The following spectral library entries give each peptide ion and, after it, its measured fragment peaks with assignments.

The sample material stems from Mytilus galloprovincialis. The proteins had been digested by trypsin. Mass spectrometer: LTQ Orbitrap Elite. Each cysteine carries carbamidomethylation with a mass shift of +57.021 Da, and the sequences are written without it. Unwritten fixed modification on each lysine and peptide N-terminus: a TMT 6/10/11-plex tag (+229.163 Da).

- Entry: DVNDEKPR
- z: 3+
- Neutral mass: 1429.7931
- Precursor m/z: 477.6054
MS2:
102.054;53 "Imm-E"
110.071;47
112.087;51 "Imm-R-NH3"
115.086;37
136.076;80
140.082;52
158.092;101 "y1-NH3"
175.119;255 "y1"
187.108;46
212.139;45
230.150;44
230.170;885 "intact tag"
248.181;44
251.248;641
253.242;542
253.254;469
255.146;259 "y2-NH3"
257.256;993
257.268;833
259.262;934
259.274;947
261.269;1000
272.172;191 "y2"
273.212;64
315.218;57 "y3^2"
330.270;74
345.198;393 "b1"
351.311;51
376.276;114
379.739;78 "y4^2"
416.270;72 "a2"
433.295;38
444.265;133 "b2"
487.271;47
487.307;65
543.808;62 "y7^2"
558.308;109 "b3"
566.825;49
600.347;115
602.341;37
630.330;47
636.842;40
673.337;442 "b4"
734.388;45
774.379;40 "a5"
797.359;39
802.373;94 "b5"
819.401;75
890.484;44
929.476;100
1002.506;54
1099.521;39
1114.545;90
1115.552;100
1116.555;115
1117.548;125
1120.558;43
1122.562;70
1178.494;38
1273.676;407
1291.793;40
1401.250;36
1408.260;46
1434.443;42
//
Match confidence: 99%

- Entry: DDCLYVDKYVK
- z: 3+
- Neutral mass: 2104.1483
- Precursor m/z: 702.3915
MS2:
110.071;62
212.103;81
230.170;535 "intact tag"
253.241;1000
253.254;752
255.248;737
255.261;782
259.262;649
259.274;698
261.268;704
345.197;110 "b1"
376.276;180 "y1"
460.224;135 "b2"
473.328;211
475.342;53 "y2"
592.258;87 "a3"
620.255;188 "b3"
705.343;90 "a4"
733.339;143 "b4"
896.405;144 "b5"
1110.495;150 "b7"
//
Match confidence: 99%

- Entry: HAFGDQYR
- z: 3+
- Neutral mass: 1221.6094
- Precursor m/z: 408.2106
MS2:
101.070;40 "Imm-Q"
110.071;40 "Imm-H"
112.087;20 "Imm-R-NH3"
115.087;15
116.070;35
120.081;771 "Imm-F"
133.061;18
136.076;114 "Imm-Y"
158.092;106 "y1-NH3"
173.056;39 "internal GD"
173.150;46
175.119;211 "y1"
175.156;27
188.160;30
190.083;16
191.118;34
205.097;16 "internal FG"
205.640;14
230.170;508 "intact tag"
244.093;35 "internal DQ"
247.108;68
251.248;76
253.255;154
255.249;90
255.261;126
257.268;106
259.262;133
261.269;148
264.135;20
301.115;55 "internal GDQ"
320.124;18 "internal FGD"
321.156;95 "y2-NH3"
338.182;78 "y2"
339.235;665 "a1"
344.124;14
351.312;71
366.226;14
366.246;17
367.229;1000 "b1"
376.276;14
401.146;14
405.210;18
410.272;68 "a2"
411.178;33
431.204;32
432.185;14
438.267;231 "b2"
444.588;16
445.788;27
448.232;14 "y3-H2O"
449.214;92 "y3-NH3"
466.242;197 "y3"
547.216;14
557.340;32 "a3"
581.268;53 "y4"
621.262;15 "y5-NH3"
638.290;260 "y5"
658.414;24
743.555;21
785.359;59 "y6"
815.540;61
1062.607;20
1064.613;27
1219.742;21
//
Match confidence: 99%

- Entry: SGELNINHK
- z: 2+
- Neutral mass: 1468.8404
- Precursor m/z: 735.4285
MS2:
110.070;66 "Imm-H"
155.126;24
156.077;31
158.136;27
173.150;57
175.156;32
186.153;85
188.160;84
228.134;37
230.170;929 "intact tag"
235.082;42
251.248;1000
252.109;43
253.241;799
255.249;768
255.261;767
257.255;832
259.262;752
259.274;670
270.120;29
289.208;82 "a1"
311.239;31
313.243;31
317.202;104 "b1"
330.270;39
351.312;59
359.216;34
374.224;72 "b2"
376.276;418 "y1"
444.562;180
445.790;536
475.271;235 "a3"
503.266;489 "b3"
513.335;333 "y2"
588.355;117 "a4"
610.353;55 "y3-NH3"
616.351;299 "b4"
627.378;294 "y3"
633.374;34
702.399;145 "a5"
730.392;817 "b5"
740.462;73 "y4"
815.483;173 "a6"
843.478;202 "b6"
854.504;64 "y5"
929.520;44 "a7"
940.502;48 "b7-NH3"
957.522;242 "b7"
967.586;40 "y6"
1066.585;45 "a8"
1094.578;107 "b8"
1112.592;69
1294.690;86
1296.706;127
1298.707;35
1311.724;74
1312.724;220
1314.731;181
1469.849;257 "prec"
//
Match confidence: 99%